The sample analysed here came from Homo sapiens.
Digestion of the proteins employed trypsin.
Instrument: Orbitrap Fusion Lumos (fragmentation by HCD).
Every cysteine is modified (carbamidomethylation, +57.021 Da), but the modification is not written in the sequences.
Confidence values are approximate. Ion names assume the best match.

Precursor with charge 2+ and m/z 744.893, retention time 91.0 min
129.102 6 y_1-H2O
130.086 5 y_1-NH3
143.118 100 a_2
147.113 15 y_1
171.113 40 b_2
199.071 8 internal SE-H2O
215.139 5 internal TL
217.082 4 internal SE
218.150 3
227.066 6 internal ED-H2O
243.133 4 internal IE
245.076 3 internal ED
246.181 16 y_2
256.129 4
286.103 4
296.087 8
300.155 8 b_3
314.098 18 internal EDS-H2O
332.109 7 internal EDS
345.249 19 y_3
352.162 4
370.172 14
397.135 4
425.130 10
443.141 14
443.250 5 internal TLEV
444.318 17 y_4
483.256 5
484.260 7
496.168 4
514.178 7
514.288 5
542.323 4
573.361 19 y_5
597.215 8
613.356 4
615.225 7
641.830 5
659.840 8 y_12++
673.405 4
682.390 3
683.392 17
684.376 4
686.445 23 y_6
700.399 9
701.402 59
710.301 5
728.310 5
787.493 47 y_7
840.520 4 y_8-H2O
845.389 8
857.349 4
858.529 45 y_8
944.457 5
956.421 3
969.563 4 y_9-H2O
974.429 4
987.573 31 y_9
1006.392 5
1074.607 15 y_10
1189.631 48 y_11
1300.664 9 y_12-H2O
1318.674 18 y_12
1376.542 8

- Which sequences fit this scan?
  GIEDSEATLEVVVK
Confidence: almost certain
Alternative assignments: -